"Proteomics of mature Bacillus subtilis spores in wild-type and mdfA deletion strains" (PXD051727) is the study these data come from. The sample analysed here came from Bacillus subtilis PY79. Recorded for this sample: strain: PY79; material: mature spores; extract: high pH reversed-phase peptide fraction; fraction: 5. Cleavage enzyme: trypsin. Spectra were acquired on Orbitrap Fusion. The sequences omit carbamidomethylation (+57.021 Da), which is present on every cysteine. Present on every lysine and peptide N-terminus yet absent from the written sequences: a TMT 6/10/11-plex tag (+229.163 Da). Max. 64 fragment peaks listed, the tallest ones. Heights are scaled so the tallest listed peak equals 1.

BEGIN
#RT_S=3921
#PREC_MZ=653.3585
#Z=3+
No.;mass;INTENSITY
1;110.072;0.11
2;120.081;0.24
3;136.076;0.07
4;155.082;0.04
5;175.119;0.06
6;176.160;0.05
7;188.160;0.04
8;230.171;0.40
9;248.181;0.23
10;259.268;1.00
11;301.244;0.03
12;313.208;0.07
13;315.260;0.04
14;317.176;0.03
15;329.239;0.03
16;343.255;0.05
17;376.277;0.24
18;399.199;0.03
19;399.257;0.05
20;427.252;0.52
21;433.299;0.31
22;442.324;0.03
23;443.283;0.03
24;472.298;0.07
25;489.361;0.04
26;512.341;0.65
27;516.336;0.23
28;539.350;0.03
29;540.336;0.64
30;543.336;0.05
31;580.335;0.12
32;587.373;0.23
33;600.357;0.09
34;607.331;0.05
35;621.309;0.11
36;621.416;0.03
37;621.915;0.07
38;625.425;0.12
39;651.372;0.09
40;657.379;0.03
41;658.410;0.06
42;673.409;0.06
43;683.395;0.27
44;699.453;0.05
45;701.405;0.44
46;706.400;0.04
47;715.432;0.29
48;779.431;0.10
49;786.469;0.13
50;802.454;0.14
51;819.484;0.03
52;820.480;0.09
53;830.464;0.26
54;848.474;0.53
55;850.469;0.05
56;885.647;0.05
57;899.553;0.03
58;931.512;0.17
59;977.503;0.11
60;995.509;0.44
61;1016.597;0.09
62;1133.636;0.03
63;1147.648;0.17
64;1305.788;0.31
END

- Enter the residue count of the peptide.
  15 residues.

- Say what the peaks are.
  848.474 is b6; 995.509 is b7; 701.405 is b5; 230.171 is cleaved tag; 433.299 is y2; 715.432 is y6-CH4SO; 683.395 is b5-H2O; 830.464 is b6-H2O; 120.081 is Imm-F; 376.277 is y1; 587.373 is y4-CH4SO; 516.336 is y3-CH4SO; 931.512 is b7-CH4SO; 786.469 is y7-CH4SO; 580.335 is y3; 977.503 is b7-H2O; 779.431 is y6; 600.357 is b4; 651.372 is y4; 820.480 is a6; 472.298 is b2; 658.410 is y5-CH4SO; 673.409 is a5; 850.469 is y7; 343.255 is b1; 543.336 is b3; 315.260 is a1; 899.553 is y8-CH4SO

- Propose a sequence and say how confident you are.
  IEAGTFM[Oxidation]IAGAAM[Oxidation]GK
Estimated probability: 0.90